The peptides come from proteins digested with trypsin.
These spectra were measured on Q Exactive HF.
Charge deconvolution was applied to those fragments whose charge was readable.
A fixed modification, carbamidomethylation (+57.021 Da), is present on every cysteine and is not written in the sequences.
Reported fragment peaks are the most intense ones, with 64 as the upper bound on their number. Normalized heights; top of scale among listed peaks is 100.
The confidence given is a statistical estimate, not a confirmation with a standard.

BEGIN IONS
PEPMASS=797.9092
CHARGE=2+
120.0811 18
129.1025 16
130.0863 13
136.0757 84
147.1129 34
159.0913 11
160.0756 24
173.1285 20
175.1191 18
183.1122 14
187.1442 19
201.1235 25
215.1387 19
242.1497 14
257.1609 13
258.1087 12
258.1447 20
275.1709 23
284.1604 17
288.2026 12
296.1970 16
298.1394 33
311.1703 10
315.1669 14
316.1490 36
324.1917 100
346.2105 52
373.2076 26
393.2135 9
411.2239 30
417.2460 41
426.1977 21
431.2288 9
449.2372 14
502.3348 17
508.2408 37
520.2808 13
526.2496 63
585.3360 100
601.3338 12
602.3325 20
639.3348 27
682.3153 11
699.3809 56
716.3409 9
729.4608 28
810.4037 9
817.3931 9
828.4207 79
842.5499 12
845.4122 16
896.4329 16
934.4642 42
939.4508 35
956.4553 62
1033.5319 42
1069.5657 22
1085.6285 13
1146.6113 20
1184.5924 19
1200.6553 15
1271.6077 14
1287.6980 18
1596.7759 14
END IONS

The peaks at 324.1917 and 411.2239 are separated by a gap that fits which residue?
The residue matching the gap of 87.0322 is serine (S), residue mass 87.0320.

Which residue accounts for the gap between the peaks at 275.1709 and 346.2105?
The separation is 71.0396, consistent with alanine (A) at residue mass 71.0371.

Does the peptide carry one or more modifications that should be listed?
Yes, it carries cyclisation to pyroglutamate on the N-terminus.

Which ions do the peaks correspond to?
y1 147.1129, y2 275.1709, y3 346.2105, y4 417.2460, y6 585.3360, y7 699.3809, y8 828.4207, y10 1069.5657, y11 1184.5924, b3 324.1917, b4 411.2239, b5 526.2496, b6 639.3348, b8 896.4329, y1-18 129.1025, y1-17 130.0863, y2-18 257.1609, y2-17 258.1447, y8-18 810.4037, y9-17 939.4508, b4-18 393.2135, b5-18 508.2408, a2 183.1122, a3 296.1970, int. LS-28 173.1285, int. LS 201.1235, int. LQ 242.1497, int. QE 258.1087, int. LSD-18 298.1394, int. PAAA 311.1703, int. LSD 316.1490

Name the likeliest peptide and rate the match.
[Gln->pyro-Glu]-QVLSDLQENPAAAQK
Match probability: 99%

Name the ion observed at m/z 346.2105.
The annotation at m/z 346.2105 is y3, which stands for the last 3 residues (AQK), charge 1+.

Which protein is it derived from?
Hsp70-Hsp90 organizing protein 2 (HOP2, Q5XEP2), residues 534 to 548 (shared; other genes: 2).

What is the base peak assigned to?
That peak, m/z 585.3360, is y6: the last 6 residues (PAAAQK), charge 1+.

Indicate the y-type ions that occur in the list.
y1, y2, y3, y4, y6, y7, y8, y10 and y11.